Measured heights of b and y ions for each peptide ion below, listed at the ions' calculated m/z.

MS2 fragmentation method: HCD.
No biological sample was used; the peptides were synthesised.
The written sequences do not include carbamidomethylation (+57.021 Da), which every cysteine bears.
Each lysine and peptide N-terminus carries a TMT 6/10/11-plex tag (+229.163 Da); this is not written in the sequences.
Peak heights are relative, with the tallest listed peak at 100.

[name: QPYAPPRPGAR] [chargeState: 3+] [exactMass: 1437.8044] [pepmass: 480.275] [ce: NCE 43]
|mass/charge|RelativeIntensity|ion|
|:---|:---|:---|
|175.1190|32|y1|
|200.6188|1|y4^2+|
|246.1561|1|y2|
|303.1775|2|y3|
|327.1957|3|y6^2+|
|358.2288|100|b1|
|375.7221|19|y7^2+|
|400.2303|37|y4|
|411.2407|7|y8^2+|
|455.2816|6|b2|
|492.7723|4|y9^2+|
|520.2980|2|b7^2+|
|541.2987|48|y10^2+|
|597.3351|2|b9^2+|
|618.3448|23|b3|
|632.8536|1|b10^2+|
|653.3842|2|y6|
|689.3820|18|b4|
|750.4370|7|y7|
|821.4741|2|y8|
|984.5374|1|y9|
|1039.5886|1|b7|
|1081.5901|3|y10|

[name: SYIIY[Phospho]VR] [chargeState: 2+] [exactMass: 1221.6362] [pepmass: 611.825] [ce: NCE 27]
|mass/charge|RelativeIntensity|ion|
|:---|:---|:---|
|175.1190|100|y1|
|274.1874|5|y2|
|317.2022|22|b1|
|480.2656|25|b2|
|517.2170|14|y3|
|593.3496|32|b3|
|630.3011|23|y4|
|706.4337|47|b4|
|743.3851|20|y5|
|906.4485|15|y6|
|949.4634|32|b5|
|1048.5317|48|b6|

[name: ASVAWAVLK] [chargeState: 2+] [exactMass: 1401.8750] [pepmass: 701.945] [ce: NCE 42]
|mass/charge|RelativeIntensity|ion|
|:---|:---|:---|
|301.2073|48|b1|
|376.2757|100|y1|
|388.2393|92|b2|
|487.3078|69|b3|
|489.3598|54|y2|
|558.3448|96|b4|
|588.4282|28|y3|
|659.4653|31|y4|
|744.4242|42|b5|
|815.4613|47|b6|
|845.5446|14|y5|
|914.5297|20|b7|
|916.5817|15|y6|
|1015.6501|3|y7|
|1027.6138|4|b8|
|1102.6823|2|y8|

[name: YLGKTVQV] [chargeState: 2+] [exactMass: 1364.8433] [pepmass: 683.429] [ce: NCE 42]
|mass/charge|RelativeIntensity|ion|
|:---|:---|:---|
|118.0863|1|y1|
|246.1448|6|y2|
|393.2336|100|b1|
|460.8021|24|b4^2+|
|506.3176|40|b2|
|511.3260|55|b5^2+|
|560.8602|33|b6^2+|
|563.3391|19|b3|
|624.8895|17|b7^2+|
|803.5188|5|y5|
|860.5403|17|y6|
|920.5970|4|b4|
|973.6243|15|y7|
|1021.6447|2|b5|
|1120.7130|1|b6|

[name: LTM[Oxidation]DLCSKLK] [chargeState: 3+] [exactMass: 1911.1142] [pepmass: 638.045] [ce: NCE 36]
|mass/charge|RelativeIntensity|ion|
|:---|:---|:---|
|343.2543|36|b1|
|376.2757|36|y1|
|423.8125|10|y3^2+|
|444.3019|13|b2|
|467.3285|12|y4^2+|
|489.3598|19|y2|
|547.3438|13|y5^2+|
|591.3373|2|b3|
|603.8859|100|y6^2+|
|661.3994|15|y7^2+|
|706.3643|15|b4|
|712.3881|5|b8^2+|
|734.9171|3|y8^2+|
|768.9301|6|b9^2+|
|785.4409|10|y9^2+|
|933.6497|8|y4|
|1093.6804|7|y5|
|1206.7644|2|y6|
|1321.7914|2|y7|

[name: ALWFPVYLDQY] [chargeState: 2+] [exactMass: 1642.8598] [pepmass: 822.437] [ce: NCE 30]
|mass/charge|RelativeIntensity|ion|
|:---|:---|:---|
|182.0812|5|y1|
|310.1397|13|y2|
|414.2914|12|b2|
|425.1667|5|y3|
|600.3707|33|b3|
|701.3141|5|y5|
|747.4391|100|b4|
|844.4919|5|b5|
|897.4352|5|y7|
|943.5603|67|b6|
|1106.6237|33|b7|
|1219.7076|11|b8|
|1334.7346|7|b9|

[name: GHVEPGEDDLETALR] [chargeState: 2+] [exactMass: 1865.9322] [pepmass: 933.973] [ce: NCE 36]
|mass/charge|RelativeIntensity|ion|
|:---|:---|:---|
|175.1190|27|y1|
|287.1917|13|b1|
|424.2506|55|b2|
|460.2878|25|y4|
|523.3190|44|b3|
|583.2698|21|b9^2+|
|652.3616|92|b4|
|702.4145|56|y6|
|704.3331|5|b11^2+|
|817.4414|25|y7|
|932.4683|5|y8|
|1050.5054|8|b8|
|1118.5323|14|y10|
|1165.5323|13|b9|
|1215.5852|100|y11|
|1344.6278|32|y12|
|1407.6589|7|b11|
|1443.6962|14|y13|

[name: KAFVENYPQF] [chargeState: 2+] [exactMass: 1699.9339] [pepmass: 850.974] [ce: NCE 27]
|mass/charge|RelativeIntensity|ion|
|:---|:---|:---|
|294.1448|7|y2|
|391.1976|100|y3|
|517.3259|13|b5^2+|
|554.2609|11|y4|
|574.3474|58|b6^2+|
|587.4281|8|b1|
|655.8791|87|b7^2+|
|658.4652|5|b2|
|704.4055|11|b8^2+|
|768.4348|30|b9^2+|
|805.5336|7|b3|
|904.6021|9|b4|
|1033.6447|11|b5|
|1147.6876|30|b6|
|1310.7509|44|b7|

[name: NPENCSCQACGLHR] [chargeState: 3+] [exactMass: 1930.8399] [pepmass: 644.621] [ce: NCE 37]
|mass/charge|RelativeIntensity|ion|
|:---|:---|:---|
|175.1190|46|y1|
|312.1779|25|y2|
|321.6606|8|y5^2+|
|344.2131|100|b1|
|357.1792|2|y6^2+|
|421.2085|4|y7^2+|
|425.2619|7|y3|
|441.2659|7|b2|
|482.2834|39|y4|
|501.2238|4|y8^2+|
|544.7399|3|y9^2+|
|570.3085|81|b3|
|624.7552|2|y10^2+|
|642.3140|65|y5|
|684.3514|72|b4|
|713.3511|79|y6|
|794.8243|2|y13^2+|
|841.4097|50|y7|
|844.3821|26|b5|
|931.4141|26|b6|
|1001.4404|43|y8|
|1088.4724|24|y9|
|1091.4447|9|b7|
|1219.5033|3|b8|
|1248.5031|4|y10|
|1290.5404|2|b9|
|1362.5460|2|y11|

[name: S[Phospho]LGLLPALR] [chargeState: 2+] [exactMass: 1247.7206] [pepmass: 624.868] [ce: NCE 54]
|mass/charge|RelativeIntensity|ion|
|:---|:---|:---|
|175.1190|100|y1|
|288.2030|11|y2|
|359.2401|3|y3|
|397.1686|10|b1|
|456.2929|28|y4|
|567.2741|11|b3|
|569.3770|7|y5|
|680.3582|7|b4|
|682.4610|2|y6|
|739.4825|6|y7|
|793.4422|2|b5|
|852.5665|2|y8|